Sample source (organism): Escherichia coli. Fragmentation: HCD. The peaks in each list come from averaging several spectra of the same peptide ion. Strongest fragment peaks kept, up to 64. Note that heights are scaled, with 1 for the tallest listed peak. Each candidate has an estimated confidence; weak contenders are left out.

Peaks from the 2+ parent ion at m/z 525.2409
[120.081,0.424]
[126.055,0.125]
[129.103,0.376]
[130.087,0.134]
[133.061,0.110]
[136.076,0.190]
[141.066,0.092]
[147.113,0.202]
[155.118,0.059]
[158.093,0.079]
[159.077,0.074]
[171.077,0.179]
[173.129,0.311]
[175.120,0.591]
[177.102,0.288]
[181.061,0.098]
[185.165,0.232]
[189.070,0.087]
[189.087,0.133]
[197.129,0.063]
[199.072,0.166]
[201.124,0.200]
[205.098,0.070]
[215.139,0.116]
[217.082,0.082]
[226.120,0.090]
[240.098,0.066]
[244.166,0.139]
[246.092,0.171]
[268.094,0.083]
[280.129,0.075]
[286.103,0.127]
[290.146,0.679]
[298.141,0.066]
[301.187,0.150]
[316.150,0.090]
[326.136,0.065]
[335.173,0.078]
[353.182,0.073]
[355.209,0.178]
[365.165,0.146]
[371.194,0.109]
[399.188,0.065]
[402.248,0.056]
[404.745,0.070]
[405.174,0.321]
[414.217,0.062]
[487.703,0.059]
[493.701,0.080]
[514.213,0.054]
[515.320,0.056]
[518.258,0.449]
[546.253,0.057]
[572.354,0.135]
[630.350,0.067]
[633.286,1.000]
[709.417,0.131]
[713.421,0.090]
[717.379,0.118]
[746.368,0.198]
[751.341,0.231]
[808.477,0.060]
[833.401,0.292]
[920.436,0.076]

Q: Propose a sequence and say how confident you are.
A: ESSLDIDDR (0.99)

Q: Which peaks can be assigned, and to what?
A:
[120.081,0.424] unassigned
[126.055,0.125] unassigned
[129.103,0.376] unassigned
[130.087,0.134] unassigned
[133.061,0.110] unassigned
[136.076,0.190] unassigned
[141.066,0.092] unassigned
[147.113,0.202] unassigned
[155.118,0.059] unassigned
[158.093,0.079] y1-NH3
[159.077,0.074] unassigned
[171.077,0.179] unassigned
[173.129,0.311] internal SL-CO
[175.120,0.591] y1
[177.102,0.288] unassigned
[181.061,0.098] unassigned
[185.165,0.232] unassigned
[189.070,0.087] unassigned
[189.087,0.133] a2
[197.129,0.063] unassigned
[199.072,0.166] b2-H2O
[201.124,0.200] internal SL
[205.098,0.070] unassigned
[215.139,0.116] unassigned
[217.082,0.082] b2
[226.120,0.090] unassigned
[240.098,0.066] unassigned
[244.166,0.139] unassigned
[246.092,0.171] unassigned
[268.094,0.083] unassigned
[280.129,0.075] unassigned
[286.103,0.127] b3-H2O
[290.146,0.679] y2
[298.141,0.066] internal SLD-H2O
[301.187,0.150] unassigned
[316.150,0.090] internal SLD
[326.136,0.065] unassigned
[335.173,0.078] unassigned
[353.182,0.073] unassigned
[355.209,0.178] unassigned
[365.165,0.146] unassigned
[371.194,0.109] unassigned
[399.188,0.065] b4-H2O
[402.248,0.056] unassigned
[404.745,0.070] unassigned
[405.174,0.321] y3
[414.217,0.062] unassigned
[487.703,0.059] unassigned
[493.701,0.080] unassigned
[514.213,0.054] b5-H2O
[515.320,0.056] unassigned
[518.258,0.449] y4
[546.253,0.057] unassigned
[572.354,0.135] unassigned
[630.350,0.067] unassigned
[633.286,1.000] y5
[709.417,0.131] unassigned
[713.421,0.090] unassigned
[717.379,0.118] unassigned
[746.368,0.198] y6
[751.341,0.231] unassigned
[808.477,0.060] unassigned
[833.401,0.292] y7
[920.436,0.076] y8

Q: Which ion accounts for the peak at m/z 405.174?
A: mz=405.174; ion=y3; description=the last 3 residues (DDR), charge 1+

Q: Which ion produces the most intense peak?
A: The ion y5 accounts for m/z 633.286: the last 5 residues (DIDDR), charge 1+.